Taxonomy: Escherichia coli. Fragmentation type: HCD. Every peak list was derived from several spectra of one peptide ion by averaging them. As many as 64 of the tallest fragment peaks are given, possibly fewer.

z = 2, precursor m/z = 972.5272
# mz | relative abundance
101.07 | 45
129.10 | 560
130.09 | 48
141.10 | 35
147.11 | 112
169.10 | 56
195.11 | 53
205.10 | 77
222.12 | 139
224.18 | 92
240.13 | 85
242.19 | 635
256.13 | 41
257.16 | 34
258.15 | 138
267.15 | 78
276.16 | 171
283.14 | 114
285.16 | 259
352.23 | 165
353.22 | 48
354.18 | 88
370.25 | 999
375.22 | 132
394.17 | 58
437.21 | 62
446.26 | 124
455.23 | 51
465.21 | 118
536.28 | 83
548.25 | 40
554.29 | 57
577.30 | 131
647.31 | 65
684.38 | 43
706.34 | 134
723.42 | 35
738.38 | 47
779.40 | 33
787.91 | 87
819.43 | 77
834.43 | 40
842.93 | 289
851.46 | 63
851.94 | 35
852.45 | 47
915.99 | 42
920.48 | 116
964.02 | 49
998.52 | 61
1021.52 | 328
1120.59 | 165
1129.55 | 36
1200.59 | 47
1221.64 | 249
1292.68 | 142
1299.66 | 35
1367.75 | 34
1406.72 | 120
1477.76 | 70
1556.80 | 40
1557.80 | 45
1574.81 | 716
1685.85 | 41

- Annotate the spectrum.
  y1 +K (147.11), y2 +E (276.16), y3 +V (375.22), y4 +A (446.26), y5 +M (577.30), y6 +E (706.34), y7 +I (819.43), y8 +T (920.48), y9 +T (1021.52), y10 +V (1120.59), y11 +T (1221.64), y12 +A (1292.68), y13 +N (1406.72), y14 +A (1477.76), y15 +P (1574.81), y15^2+ (787.91), y16^2+ +Q (851.94), y17^2+ +K (915.99), b2 +LK (242.19), b3 +Q (370.25), b7 (723.42), b13 (1367.75), b13^2+ (684.38), y1-H2O (129.10), y1-NH3 (130.09), y2-H2O (258.15), y15-H2O (1556.80), y15-NH3 (1557.80), y15-NH3^2+ (779.40), y16-NH3 (1685.85), y16-H2O^2+ (842.93), b2-H2O (224.18), b3-H2O (352.23), b3-NH3 (353.22), precursor-NH3^2+ (964.02), internal PA-CO (141.10), internal PA (169.10), internal KQ (257.16), internal PAN (283.14), internal PANA (354.18), internal PANAT (455.23), internal PANATV (554.29), Imm-Q (101.07), y16^2+ iso1 (852.45)

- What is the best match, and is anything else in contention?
  LKQPANATVTTIEMAVEK
Chance of being right: 99%

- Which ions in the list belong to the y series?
  y1, y2, y3, y4, y5, y6, y7, y8, y9, y10, y11, y12, y13, y14, y15, y16 and y17.

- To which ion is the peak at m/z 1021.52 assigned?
  m/z 1021.52 is assigned as y9, that is, the last 9 residues (TTIEMAVEK), charge 1+.